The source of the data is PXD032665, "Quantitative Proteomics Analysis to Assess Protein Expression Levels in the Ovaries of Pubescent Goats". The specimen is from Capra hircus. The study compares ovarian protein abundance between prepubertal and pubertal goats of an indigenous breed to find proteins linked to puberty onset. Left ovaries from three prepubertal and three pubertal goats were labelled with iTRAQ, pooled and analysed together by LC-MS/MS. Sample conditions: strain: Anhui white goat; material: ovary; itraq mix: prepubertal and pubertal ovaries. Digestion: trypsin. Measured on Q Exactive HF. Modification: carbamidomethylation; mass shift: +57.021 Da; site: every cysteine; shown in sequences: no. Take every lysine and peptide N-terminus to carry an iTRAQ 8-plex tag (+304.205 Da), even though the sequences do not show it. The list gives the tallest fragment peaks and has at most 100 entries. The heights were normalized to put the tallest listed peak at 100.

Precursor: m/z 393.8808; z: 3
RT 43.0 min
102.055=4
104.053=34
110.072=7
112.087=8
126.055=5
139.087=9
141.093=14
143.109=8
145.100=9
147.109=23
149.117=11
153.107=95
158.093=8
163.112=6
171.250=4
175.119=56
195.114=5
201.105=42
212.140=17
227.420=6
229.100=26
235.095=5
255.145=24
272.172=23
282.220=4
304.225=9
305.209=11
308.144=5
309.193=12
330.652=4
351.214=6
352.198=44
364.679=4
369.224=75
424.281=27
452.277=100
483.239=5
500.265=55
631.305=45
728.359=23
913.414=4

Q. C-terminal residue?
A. R, arginine.

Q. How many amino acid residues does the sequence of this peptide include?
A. It has 7 residues.

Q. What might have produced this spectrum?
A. FPMMPPR (0.99)

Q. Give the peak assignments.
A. 104.053 -> immonium M, 112.087 -> immonium R-NH3, 158.093 -> y1-NH3, 175.119 -> y1, 195.114 -> internal PP, 201.105 -> internal PM-CO, 229.100 -> internal PM, 255.145 -> y2-NH3, 272.172 -> y2, 351.214 -> y3-H2O, 352.198 -> y3-NH3, 364.679 -> y6²⁺, 369.224 -> y3, 424.281 -> a1, 452.277 -> b1, 483.239 -> y4-NH3, 500.265 -> y4, 631.305 -> y5, 728.359 -> y6

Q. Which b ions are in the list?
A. b1.

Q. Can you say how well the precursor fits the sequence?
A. The expected m/z is 393.8822, making the error -3.5 ppm.

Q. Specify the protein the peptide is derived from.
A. Galectin-3-binding protein (A0A8C2R4B8), residues 348 to 354 (other genes whose proteins hold it: 5).